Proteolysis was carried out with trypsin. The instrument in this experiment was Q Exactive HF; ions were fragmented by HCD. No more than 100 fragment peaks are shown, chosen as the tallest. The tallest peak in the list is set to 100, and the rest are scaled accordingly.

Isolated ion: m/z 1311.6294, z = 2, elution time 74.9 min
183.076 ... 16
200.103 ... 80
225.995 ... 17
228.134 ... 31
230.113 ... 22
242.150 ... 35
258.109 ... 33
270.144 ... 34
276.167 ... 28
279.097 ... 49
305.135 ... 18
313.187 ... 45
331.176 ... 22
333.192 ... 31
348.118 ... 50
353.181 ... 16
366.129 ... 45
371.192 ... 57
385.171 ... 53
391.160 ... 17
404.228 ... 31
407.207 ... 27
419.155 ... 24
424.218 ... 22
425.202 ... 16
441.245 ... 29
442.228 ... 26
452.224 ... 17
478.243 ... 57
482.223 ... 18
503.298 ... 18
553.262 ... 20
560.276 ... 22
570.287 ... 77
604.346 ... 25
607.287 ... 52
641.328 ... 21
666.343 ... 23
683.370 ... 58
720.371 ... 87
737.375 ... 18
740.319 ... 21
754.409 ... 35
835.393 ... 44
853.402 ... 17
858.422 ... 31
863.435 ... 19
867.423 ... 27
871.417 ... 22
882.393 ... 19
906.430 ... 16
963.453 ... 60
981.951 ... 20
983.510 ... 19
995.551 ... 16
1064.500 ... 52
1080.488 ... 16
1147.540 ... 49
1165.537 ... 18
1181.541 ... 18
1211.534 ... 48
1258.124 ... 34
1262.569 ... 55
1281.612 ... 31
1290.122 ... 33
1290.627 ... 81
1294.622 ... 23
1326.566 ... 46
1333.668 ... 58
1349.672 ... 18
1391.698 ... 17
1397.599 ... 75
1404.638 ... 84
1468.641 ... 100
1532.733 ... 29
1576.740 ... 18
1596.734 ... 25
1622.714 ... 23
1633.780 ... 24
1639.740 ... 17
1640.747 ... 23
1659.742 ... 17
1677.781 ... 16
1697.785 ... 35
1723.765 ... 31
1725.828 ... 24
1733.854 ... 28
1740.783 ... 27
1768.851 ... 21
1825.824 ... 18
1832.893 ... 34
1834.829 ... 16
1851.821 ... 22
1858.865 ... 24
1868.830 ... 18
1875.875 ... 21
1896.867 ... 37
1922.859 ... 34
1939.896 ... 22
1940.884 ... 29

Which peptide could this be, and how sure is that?
AQLQEIAQTK[Carbamyl]AADM[Oxidation]TGADIEAMTR [90%]

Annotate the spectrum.
183.076 is b2-NH3, 200.103 is b2, 230.113 is QT internal, 242.150 is QL internal, 258.109 is QE internal, 276.167 is y2, 313.187 is b3, 353.181 is LQE-H2O internal, 371.192 is LQE internal, 407.207 is y3, 424.218 is b4-NH3, 441.245 is b4, 442.228 is QEIA internal, 478.243 is y4, 553.262 is b5-NH3, 570.287 is b5, 607.287 is y5, 666.343 is b6-NH3, 683.370 is b6, 720.371 is y6, 737.375 is b7-NH3, 754.409 is b7, 835.393 is y7, 906.430 is y8, 963.453 is y9, 983.510 is b9, 1064.500 is y10, 1147.540 is y11-CH4SO, 1165.537 is b22-NH3 2+, 1211.534 is y11, 1262.569 is y12-CH4SO, 1326.566 is y12, 1397.599 is y13, 1404.638 is y14-CH4SO, 1468.641 is y14, 1622.714 is y15-NH3, 1639.740 is y15, 1640.747 is y15 13C, 1723.765 is y16-NH3, 1740.783 is y16, 1851.821 is y17-NH3, 1868.830 is y17, 1875.875 is y18-CH4SO, 1922.859 is y18-NH3, 1939.896 is y18, 1940.884 is y18 13C

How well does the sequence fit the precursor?
Calculated m/z 1311.6285 implies an error of +0.7 ppm.

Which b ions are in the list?
b2, b3, b4, b5, b6, b7 and b9.

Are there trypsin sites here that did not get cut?
Missed cleavages: none.